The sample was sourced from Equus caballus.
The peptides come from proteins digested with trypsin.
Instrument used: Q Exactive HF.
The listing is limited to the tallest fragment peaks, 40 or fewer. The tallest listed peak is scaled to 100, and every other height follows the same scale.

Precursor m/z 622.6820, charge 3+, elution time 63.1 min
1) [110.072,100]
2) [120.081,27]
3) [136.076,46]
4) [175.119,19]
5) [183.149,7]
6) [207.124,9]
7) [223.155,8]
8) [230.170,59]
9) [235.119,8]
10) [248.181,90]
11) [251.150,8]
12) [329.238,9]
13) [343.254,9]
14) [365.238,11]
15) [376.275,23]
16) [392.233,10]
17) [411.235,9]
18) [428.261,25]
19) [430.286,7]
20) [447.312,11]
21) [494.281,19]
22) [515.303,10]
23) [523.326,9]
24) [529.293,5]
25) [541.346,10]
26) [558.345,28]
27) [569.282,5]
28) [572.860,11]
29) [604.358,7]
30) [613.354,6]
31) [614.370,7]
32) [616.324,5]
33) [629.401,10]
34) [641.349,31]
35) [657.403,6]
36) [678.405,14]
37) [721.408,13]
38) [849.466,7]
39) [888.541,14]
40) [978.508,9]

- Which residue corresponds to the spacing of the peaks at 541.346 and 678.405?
  The gap amounts to 137.059; the matching residue is histidine (H) at residue mass 137.059.

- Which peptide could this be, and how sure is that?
  (+229.16)-LSQYQEPIHLPGVR (prob. 0.99)

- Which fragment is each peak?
  immonium H 110.07; immonium Y 136.08; y1 175.12; int(IH-CO) 223.16; whole tag 230.17; int(IH) 251.15; b1 343.25; y4-NH3 411.24; y4 428.26; b2 430.29; y5 541.35; b3 558.35; y6 678.41; b4 721.41; b5 849.47; y8 888.54; b6 978.51

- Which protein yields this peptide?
  Propionyl-CoA carboxylase alpha chain, mitochondrial (PCCA, F6ZEY5), residues 417 to 430 (shared; other genes: 1).

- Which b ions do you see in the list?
  b1, b2, b3, b4, b5 and b6.

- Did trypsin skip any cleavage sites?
  Missed cleavages: none.